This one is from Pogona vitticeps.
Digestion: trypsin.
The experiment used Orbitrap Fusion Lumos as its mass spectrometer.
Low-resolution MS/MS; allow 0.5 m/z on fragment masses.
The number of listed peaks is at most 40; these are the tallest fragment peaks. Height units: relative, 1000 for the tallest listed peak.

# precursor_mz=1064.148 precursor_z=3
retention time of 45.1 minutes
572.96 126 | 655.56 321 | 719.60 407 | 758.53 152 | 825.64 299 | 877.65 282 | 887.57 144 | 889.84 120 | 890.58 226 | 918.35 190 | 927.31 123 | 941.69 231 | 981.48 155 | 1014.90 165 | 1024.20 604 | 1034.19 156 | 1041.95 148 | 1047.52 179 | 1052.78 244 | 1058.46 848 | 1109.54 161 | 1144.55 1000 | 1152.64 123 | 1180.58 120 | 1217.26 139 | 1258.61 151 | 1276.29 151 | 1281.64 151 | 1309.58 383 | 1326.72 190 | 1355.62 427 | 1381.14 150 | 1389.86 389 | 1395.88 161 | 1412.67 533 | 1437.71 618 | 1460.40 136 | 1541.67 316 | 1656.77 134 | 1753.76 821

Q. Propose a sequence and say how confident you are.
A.
1. HC(+57.02)DARPLMQAEKPDEGPNPC(+57.02)EMVQQPR (0.99)

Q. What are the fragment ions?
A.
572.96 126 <y9^2> | 655.56 321 <b11^2> | 719.60 407 <b12^2> | 758.53 152 <y6> | 825.64 299 <b14^2> | 877.65 282 <y15^2> | 887.57 144 <y7> | 889.84 120 <b15^2> | 890.58 226 <?> | 918.35 190 <b16^2> | 927.31 123 <?> | 941.69 231 <y16^2> | 981.48 155 <b8> | 1014.90 165 <b18-H2O^2> | 1024.20 604 <b18^2> | 1034.19 156 <?> | 1041.95 148 <y18^2> | 1047.52 179 <y8> | 1052.78 244 <?> | 1058.46 848 <p-H2O^3> | 1109.54 161 <b9> | 1144.55 1000 <y9> | 1152.64 123 <b20^2> | 1180.58 120 <b10> | 1217.26 139 <b21^2> | 1258.61 151 <y10> | 1276.29 151 <y22^2> | 1281.64 151 <a11> | 1309.58 383 <b11> | 1326.72 190 <?> | 1355.62 427 <y11> | 1381.14 150 <y24-NH3^2 or y24-H2O^2> | 1389.86 389 <y24^2> | 1395.88 161 <?> | 1412.67 533 <y12> | 1437.71 618 <b12> | 1460.40 136 <b25^2> | 1541.67 316 <y13> | 1656.77 134 <y14> | 1753.76 821 <y15>

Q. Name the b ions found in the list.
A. b8, b9, b10, b11, b12, b14, b15, b16, b18, b20, b21 and b25.

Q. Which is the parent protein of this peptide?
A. Voltage-dependent calcium channel subunit alpha-2/delta-1 isoform X1 (CACNA2D1, A0ABM5GGN8), residues 1027 to 1053.